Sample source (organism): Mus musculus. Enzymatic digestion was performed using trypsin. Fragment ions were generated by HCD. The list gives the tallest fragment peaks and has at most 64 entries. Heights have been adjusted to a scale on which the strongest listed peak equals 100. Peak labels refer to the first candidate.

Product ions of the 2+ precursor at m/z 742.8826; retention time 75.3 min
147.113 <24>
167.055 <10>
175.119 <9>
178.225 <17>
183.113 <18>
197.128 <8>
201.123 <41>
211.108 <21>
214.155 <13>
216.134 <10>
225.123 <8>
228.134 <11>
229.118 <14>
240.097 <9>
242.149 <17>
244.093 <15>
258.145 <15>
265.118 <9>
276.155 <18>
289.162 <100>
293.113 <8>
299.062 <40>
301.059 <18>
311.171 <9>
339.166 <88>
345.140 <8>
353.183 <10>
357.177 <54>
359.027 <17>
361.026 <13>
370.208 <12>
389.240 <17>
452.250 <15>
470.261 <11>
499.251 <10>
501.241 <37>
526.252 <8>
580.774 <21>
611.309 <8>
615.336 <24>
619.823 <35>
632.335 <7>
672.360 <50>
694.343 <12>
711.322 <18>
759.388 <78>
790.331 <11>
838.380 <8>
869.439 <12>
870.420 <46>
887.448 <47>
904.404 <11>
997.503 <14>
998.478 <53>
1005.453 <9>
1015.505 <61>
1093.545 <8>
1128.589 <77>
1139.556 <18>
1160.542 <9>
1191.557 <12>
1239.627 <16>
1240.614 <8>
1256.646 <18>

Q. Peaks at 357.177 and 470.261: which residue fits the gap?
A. Delta = 113.084; match: leucine or isoleucine (L/I) (residue mass 113.084).

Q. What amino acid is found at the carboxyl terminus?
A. K, that is, lysine.

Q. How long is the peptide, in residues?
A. A total of 13 residues.

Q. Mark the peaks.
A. 339.166: b3-H2O, 759.388: y7, 1128.589: y10, 1015.505: y9, 357.177: b3, 998.478: y9-NH3, 672.360: y6, 887.448: y8, 201.123: a2, 619.823: y11-H2O(2+), 615.336: y5, 147.113: y1, 211.108: b2-H2O, 1256.646: y11, 276.155: y2, 389.240: y3, 242.149: internal QL, 1239.627: y11-NH3, 258.145: y2-H2O, 452.250: b4-H2O, 997.503: y9-H2O, 229.118: b2, 214.155: internal QL-CO, 370.208: internal QLQ, 869.439: y8-H2O, 470.261: b4, 228.134: internal VQ, 499.251: y9-H2O(2+)

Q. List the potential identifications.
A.
* EVQLQQSGPELEK, probability 99%

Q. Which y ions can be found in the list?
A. y1, y2, y3, y5, y6, y7, y8, y9, y10 and y11.

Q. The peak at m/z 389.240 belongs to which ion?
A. Ion y3 is the peak at m/z 389.240: the last 3 residues (LEK), charge 1+.

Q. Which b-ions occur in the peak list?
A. b2, b3 and b4.